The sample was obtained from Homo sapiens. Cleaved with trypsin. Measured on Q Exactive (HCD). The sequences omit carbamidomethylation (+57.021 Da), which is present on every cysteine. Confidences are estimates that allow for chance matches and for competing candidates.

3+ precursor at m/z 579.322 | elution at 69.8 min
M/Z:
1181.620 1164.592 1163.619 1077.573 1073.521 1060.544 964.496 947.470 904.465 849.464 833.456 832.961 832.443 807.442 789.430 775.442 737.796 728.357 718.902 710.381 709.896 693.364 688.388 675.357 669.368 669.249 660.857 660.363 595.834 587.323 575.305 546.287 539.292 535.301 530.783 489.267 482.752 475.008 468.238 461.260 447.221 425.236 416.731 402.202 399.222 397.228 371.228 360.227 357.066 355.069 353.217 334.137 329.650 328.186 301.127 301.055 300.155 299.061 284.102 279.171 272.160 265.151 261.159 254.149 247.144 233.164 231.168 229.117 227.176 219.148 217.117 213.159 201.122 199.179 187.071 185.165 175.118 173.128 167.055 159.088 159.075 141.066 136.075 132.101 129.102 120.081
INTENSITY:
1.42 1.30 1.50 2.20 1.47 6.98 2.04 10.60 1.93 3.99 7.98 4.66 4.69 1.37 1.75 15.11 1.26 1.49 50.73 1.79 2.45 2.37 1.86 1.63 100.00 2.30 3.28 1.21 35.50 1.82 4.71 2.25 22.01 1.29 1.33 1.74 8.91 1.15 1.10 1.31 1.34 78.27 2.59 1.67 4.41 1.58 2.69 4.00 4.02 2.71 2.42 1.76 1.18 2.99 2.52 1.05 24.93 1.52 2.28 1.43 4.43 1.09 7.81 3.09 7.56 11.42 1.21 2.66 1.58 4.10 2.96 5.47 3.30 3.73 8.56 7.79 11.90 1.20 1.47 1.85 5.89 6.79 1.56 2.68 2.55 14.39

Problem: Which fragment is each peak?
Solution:
- y1, 175.118
- y7, 849.464
- y7²⁺, 425.236
- y8, 964.496
- y8²⁺, 482.752
- y9, 1077.573
- y9²⁺, 539.292
- y10²⁺, 595.834
- y11²⁺, 669.368
- y12²⁺, 718.902
- y13²⁺, 775.442
- y14²⁺, 832.961
- b2, 187.071
- b3, 300.155
- b4, 399.222
- b5, 546.287
- y3-NH3, 461.260
- y4-NH3, 575.305
- y5-NH3, 688.388
- y7-NH3, 832.443
- y8-NH3, 947.470
- y9-NH3, 1060.544
- y9-NH3²⁺, 530.783
- y10-NH3²⁺, 587.323
- y11-H2O²⁺, 660.363
- y11-NH3²⁺, 660.857
- y12-H2O²⁺, 709.896
- y12-NH3²⁺, 710.381
- a2, 159.075
- a3, 272.160
- a4, 371.228
- SI-CO internal, 173.128
- IV-CO internal, 185.165
- LL-CO internal, 199.179
- SI internal, 201.122
- IV internal, 213.159
- VF-CO internal, 219.148
- LL internal, 227.176
- DI internal, 229.117
- FL-CO internal, 233.164
- VF internal, 247.144
- FL internal, 261.159
- DIV internal, 328.186
- IVF internal, 360.227
- FLLD internal, 489.267
- immonium F, 120.081
- y14²⁺ isotope, 833.456

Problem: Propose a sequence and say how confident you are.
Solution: ADIVFLLDGSINFRR
Est. probability: 0.99
Competing matches: none close

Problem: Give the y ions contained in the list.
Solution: y1, y7, y8, y9, y10, y11, y12, y13 and y14.

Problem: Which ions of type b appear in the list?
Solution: b2, b3, b4 and b5.